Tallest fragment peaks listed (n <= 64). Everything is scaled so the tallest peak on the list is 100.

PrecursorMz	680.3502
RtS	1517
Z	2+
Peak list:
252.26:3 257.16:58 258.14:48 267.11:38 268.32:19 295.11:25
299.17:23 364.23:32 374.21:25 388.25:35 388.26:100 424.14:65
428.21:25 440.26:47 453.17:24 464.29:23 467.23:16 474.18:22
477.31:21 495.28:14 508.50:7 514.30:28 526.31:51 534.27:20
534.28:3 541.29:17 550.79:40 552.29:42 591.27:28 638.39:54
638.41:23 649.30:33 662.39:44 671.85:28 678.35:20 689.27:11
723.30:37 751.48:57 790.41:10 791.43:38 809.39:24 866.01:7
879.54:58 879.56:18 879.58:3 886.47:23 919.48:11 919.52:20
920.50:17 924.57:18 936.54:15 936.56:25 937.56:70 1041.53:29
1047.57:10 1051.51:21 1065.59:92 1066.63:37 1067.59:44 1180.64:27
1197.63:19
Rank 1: YMEGQILHLQK (confident)
Formula: C61H98N16O17S
Theoretical neutral mass: 1358.7017 Da
Error: -11.6 ppm
Bonds covered: 6 of 10
Order not fixed by the main ion series: Y1-M2, L7-H8, L9-K11
Fragment matches:
267.11 a2
295.11 b2
299.17 internal GQI
364.23 internal ILH
388.26 y3
424.14 b3
440.26 y7^2+
477.31 internal ILHL
534.27 b9-H2O^2+
638.39 y5
671.85 prec-NH3^2+
751.48 y6
879.54 y7
919.52 y8-NH3
936.56 y8
1047.57 y9-H2O
1065.59 y9

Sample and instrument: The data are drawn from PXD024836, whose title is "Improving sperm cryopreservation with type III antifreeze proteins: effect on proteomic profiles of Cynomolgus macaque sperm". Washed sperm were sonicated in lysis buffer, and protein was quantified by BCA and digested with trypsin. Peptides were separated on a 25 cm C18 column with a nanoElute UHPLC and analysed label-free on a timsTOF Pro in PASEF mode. The proteins underwent trypsin digestion. The mass spectrometer was timsTOF Pro.